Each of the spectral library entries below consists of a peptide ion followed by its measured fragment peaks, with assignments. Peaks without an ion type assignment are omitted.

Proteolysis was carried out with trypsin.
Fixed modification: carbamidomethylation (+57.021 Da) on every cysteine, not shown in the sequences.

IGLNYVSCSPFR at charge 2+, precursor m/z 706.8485
381.208: 5% "b4-NH3"
391.192: 4% "int LNY"
398.237: 12% "b4"
402.209: 5% "y3-NH3"
419.237: 9% "y3"
506.269: 15% "y4"
533.305: 12% "a5"
544.277: 11% "b5-NH3"
561.300: 17% "b5"
613.284: 5% "y10-NH3(2+)"
632.373: 6% "a6"
643.334: 4% "b6-NH3"
660.367: 4% "b6"
666.296: 23% "y5"
697.842: 8% "precursor-H2O(2+)"
753.329: 100% "y6"
852.396: 56% "y7"
1015.459: 9% "y8"
1016.464: 11% "y8 iso1"
1129.509: 6% "y9"
1412.687: 85% "precursor"
ID confidence: near certain, 99%

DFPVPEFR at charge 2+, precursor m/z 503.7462
235.103: 14% "a2"
274.641: 4% "y4(2+)"
304.174: 1% "y2-H2O"
305.155: 7% "y2-NH3"
322.182: 11% "y2"
360.151: 6% "b3"
372.711: 1% "y6(2+)"
451.227: 2% "y3"
531.248: 8% "y4-NH3"
548.276: 100% "y4"
570.283: 1% "int PVPEF"
647.346: 22% "y5"
744.399: 68% "y6"
ID confidence: near certain, 99%

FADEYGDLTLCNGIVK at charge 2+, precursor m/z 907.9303
246.178: 3% "y2"
334.132: 6% "b3"
359.260: 2% "y3"
435.182: 5% "a4"
463.175: 12% "b4"
530.320: 6% "y5"
598.244: 10% "a5"
626.240: 18% "b5"
683.259: 4% "b6"
690.353: 21% "y6"
798.297: 2% "b7"
798.895: 2% "y14(2+)"
803.440: 17% "y7"
904.487: 16% "y8"
911.383: 8% "b8"
1012.421: 5% "b9"
1017.575: 5% "y9"
1189.625: 4% "y11"
1352.697: 2% "y12"
1814.856: 100% "precursor"
ID confidence: near certain, 99%

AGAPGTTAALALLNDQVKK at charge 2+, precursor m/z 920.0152
428.208: 2% "int PGTTA"
455.216: 4% "b6"
502.336: 1% "y4"
538.253: 3% "b7-H2O"
556.268: 9% "b7"
609.295: 3% "b8-H2O"
627.305: 2% "b8"
692.900: 2% "y13(2+)"
698.339: 6% "b9"
731.404: 5% "y6"
811.428: 2% "b10"
811.460: 6% "y16-H2O(2+)"
812.429: 2% "b10 iso1"
844.491: 7% "y7"
856.005: 1% "y17(2+)"
882.468: 2% "b11"
884.496: 2% "y18(2+)"
957.575: 5% "y8"
1028.600: 5% "y9"
1283.776: 1% "y12"
1284.784: 2% "y12 iso1"
1639.929: 45% "y16"
1710.965: 7% "y17"
1839.028: 100% "precursor"
ID confidence: near certain, 99%